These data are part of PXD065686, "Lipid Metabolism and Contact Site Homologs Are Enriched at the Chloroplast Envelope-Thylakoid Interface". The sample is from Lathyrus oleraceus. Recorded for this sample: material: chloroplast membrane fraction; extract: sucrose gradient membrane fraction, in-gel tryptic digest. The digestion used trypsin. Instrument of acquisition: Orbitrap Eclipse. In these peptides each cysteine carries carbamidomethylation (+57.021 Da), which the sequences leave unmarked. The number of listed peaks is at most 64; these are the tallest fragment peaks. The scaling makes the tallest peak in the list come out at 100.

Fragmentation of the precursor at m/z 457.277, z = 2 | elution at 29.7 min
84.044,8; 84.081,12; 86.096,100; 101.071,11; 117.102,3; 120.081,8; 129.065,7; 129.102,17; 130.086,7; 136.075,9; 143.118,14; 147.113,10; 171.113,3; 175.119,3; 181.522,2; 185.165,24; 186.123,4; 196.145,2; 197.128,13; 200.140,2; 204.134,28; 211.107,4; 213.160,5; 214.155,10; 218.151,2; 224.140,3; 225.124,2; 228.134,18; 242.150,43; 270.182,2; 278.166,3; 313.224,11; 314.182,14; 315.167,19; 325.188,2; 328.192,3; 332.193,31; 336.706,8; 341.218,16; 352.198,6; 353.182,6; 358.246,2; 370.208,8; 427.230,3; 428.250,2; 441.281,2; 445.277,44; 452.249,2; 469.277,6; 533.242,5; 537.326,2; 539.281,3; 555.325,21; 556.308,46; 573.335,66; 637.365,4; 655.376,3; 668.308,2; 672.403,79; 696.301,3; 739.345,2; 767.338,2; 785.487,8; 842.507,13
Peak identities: 147.113 y1 +K | 204.134 y2 +G | 332.193 y3 +Q | 445.277 y4 +I | 573.335 y5 +Q | 672.403 y6 +V | 336.706 y6++ | 785.487 y7 +L | 842.507 y8 +G | 129.065 b2 +AG | 242.150 b3 +L | 341.218 b4 +V | 469.277 b5 +Q | 129.102 y1-H2O | 130.086 y1-NH3 | 186.123 y2-H2O | 314.182 y3-H2O | 315.167 y3-NH3 | 428.250 y4-NH3 | 556.308 y5-NH3 | 655.376 y6-NH3 | 328.192 y6-NH3++ | 224.140 b3-H2O | 452.249 b5-NH3 | 101.071 a2 | 214.155 a3 | 313.224 a4 | 441.281 a5 | 143.118 int GL-CO | 171.113 int GL | 185.165 int LV-CO | 200.140 int VQ-CO | 213.160 int LV | 228.134 int VQ | 270.182 int GLV | 370.208 int QIQ | 427.230 int QIQG | 84.044 Imm-Q-NH3 | 84.081 Imm-K-NH3 | 86.096 Imm-L/I
First choice: AGLVQIQGK
ID confidence: 99%
Bond coverage: 8 of 8 | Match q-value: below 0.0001 | Organism: Pisum sativum | Measured neutral mass: 912.539 Da